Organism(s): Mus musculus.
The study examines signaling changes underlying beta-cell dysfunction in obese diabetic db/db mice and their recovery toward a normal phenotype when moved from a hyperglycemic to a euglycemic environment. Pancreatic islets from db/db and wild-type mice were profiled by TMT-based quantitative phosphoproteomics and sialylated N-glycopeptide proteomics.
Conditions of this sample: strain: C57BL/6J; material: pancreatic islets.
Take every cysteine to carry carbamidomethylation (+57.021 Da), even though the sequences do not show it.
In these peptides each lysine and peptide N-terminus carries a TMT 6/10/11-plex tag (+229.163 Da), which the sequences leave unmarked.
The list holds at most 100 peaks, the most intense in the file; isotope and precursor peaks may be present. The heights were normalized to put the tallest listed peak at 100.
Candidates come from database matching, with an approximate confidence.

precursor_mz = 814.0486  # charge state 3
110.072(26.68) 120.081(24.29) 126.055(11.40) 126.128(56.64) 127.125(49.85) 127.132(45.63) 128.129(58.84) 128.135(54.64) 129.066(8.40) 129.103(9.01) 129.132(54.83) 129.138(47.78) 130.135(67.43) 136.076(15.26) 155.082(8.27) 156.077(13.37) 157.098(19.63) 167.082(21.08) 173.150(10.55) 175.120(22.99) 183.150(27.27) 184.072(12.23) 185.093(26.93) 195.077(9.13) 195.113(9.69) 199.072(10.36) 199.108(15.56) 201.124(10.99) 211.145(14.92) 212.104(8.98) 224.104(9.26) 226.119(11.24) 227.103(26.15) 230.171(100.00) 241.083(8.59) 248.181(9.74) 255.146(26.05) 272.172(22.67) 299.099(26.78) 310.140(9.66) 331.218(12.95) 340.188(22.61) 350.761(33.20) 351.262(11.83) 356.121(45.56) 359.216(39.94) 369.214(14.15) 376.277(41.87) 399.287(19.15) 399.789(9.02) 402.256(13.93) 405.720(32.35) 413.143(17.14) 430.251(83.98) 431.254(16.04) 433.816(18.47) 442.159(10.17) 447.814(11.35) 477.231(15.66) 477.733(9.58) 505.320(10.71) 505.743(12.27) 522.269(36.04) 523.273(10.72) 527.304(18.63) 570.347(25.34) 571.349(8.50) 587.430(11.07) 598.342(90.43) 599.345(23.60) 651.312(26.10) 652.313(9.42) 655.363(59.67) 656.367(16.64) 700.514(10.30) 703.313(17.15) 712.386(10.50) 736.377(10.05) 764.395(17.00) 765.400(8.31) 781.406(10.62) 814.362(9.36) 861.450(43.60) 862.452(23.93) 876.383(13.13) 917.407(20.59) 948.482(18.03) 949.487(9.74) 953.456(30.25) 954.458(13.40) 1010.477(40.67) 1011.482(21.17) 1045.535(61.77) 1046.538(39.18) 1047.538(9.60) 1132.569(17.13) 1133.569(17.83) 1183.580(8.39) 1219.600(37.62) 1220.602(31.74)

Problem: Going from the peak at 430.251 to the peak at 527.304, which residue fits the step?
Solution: Here the gap is 97.053, a match for proline (P) with its residue mass of 97.053.

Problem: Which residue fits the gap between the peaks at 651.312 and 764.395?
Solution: Difference 113.083, in line with leucine or isoleucine (L/I) (residue mass 113.084).

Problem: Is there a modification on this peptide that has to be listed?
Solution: Yes. Modification list: phosphorylation on S7.

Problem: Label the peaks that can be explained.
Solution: 175.120 [y1 +R]; 272.172 [y2 +P]; 522.269 [y4 +YS]; 651.312 [y5 +E]; 764.395 [y6 +L]; 861.450 [y7 +P]; 948.482 [y8 +S]; 1045.535 [y9 +P]; 1132.569 [y10 +S]; 1219.600 [y11 +S]; 359.216 [b1 +E]; 430.251 [b2 +A]; 527.304 [b3 +P]; 598.342 [b4 +A]; 655.363 [b5 +G]; 712.386 [b6 +G]; 255.146 [y2-NH3]; 953.456 [b9-H3PO4]; 1010.477 [b10-H3PO4]; 331.218 [a1]; 402.256 [a2]; 570.347 [a4]; 129.066 [int. AG]; 157.098 [int. SP-CO]; 167.082 [int. SP-H2O]; 183.150 [int. PL-CO]; 185.093 [int. SP]; 201.124 [int. LS]; 211.145 [int. PL]; 226.119 [int. PAG]; 340.188 [int. PLE]; 136.076 [imm. Y]; 230.171 [intact tag]; 126.128 [reporter]; 127.125 [reporter]; 127.132 [reporter]; 128.129 [reporter]; 128.135 [reporter]; 129.132 [reporter]; 129.138 [reporter]; 130.135 [reporter]; 431.254 [b2 iso1]; 523.273 [y4 iso1]; 571.349 [a4 iso1]; 599.345 [b4 iso1]; 652.313 [y5 iso1]; 656.367 [b5 iso1]; 765.400 [y6 iso1]; 862.452 [y7 iso1]; 949.487 [y8 iso1]; 954.458 [b9-H3PO4 iso1]; 1011.482 [b10-H3PO4 iso1]; 1046.538 [y9 iso1]; 1047.538 [y9 iso2]; 1133.569 [y10 iso1]; 1220.602 [y11 iso1]

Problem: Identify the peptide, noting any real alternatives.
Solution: EAPAGGS[Phospho]GDGLSSPSPLEYSPR
How sure: 0.99

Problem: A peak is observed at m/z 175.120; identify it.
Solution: The signal at m/z 175.120 corresponds to y1, namely the last residue (R), charge 1+.

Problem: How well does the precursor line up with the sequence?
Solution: Expected m/z 814.0459; deviation +3.3 ppm.